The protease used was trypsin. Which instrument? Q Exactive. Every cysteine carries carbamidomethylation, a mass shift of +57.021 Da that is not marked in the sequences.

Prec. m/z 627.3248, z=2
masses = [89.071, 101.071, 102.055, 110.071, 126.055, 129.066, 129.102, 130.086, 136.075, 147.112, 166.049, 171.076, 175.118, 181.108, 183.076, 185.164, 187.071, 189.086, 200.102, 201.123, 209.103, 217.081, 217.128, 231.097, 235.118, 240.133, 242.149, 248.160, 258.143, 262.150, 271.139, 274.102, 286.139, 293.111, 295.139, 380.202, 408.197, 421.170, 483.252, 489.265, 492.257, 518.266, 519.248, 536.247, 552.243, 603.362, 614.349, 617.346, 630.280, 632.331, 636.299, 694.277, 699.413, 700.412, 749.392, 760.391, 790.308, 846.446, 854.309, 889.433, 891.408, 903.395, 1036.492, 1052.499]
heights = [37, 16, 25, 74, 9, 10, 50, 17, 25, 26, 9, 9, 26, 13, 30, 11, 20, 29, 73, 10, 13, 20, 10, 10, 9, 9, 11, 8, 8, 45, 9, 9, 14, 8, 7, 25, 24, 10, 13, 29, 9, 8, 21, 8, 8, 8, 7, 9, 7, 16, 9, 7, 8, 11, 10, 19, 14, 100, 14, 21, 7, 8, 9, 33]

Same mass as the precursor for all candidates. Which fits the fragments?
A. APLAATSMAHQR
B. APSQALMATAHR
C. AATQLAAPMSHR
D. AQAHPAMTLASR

D
Count the b and y ions that match: 1 for A, 1 for B, 1 for C and 8 for D.

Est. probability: 99%
Peak identities: {"175.118": "y1+ +R", "262.150": "y2+ +S", "749.392": "y7+", "846.446": "y8+ +P", "492.257": "y9++ +H", "200.102": "b2+ +AQ", "271.139": "b3+ +A", "408.197": "b4+ +H", "483.252": "y9-H2O++", "183.076": "b2-NH3+", "380.202": "a4+", "101.071": "immonium Q", "110.071": "immonium H"}